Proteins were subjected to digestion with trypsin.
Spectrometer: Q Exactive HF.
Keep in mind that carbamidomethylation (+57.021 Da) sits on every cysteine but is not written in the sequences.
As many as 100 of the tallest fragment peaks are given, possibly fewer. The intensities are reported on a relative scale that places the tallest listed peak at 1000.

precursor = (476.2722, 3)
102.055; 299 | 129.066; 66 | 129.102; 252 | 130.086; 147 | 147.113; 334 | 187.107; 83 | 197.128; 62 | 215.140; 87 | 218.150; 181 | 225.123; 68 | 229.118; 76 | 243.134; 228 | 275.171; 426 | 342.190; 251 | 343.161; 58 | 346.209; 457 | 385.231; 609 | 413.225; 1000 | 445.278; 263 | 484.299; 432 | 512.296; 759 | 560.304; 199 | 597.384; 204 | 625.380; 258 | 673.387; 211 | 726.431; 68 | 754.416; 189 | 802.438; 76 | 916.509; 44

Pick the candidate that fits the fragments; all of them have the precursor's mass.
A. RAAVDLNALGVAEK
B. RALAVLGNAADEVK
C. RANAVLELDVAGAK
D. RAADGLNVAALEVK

RANAVLELDVAGAK, candidate C. Matching b and y ions: 1 for A, 1 for B, 13 for C and 1 for D.

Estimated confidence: secure
Peak identities: [(147.113, "y1"), (218.150, "y2"), (275.171, "y3"), (346.209, "y4"), (445.278, "y5"), (560.304, "y6"), (673.387, "y7"), (802.438, "y8"), (342.190, "b3"), (413.225, "b4"), (512.296, "b5"), (625.380, "b6"), (754.416, "b7"), (129.102, "y1-H2O"), (130.086, "y1-NH3"), (385.231, "a4"), (484.299, "a5"), (597.384, "a6"), (726.431, "a7"), (129.066, "internal AG"), (215.140, "internal LE-CO"), (225.123, "internal LE-H2O"), (229.118, "internal LD"), (243.134, "internal LE"), (343.161, "internal DVAG"), (102.055, "immonium E")]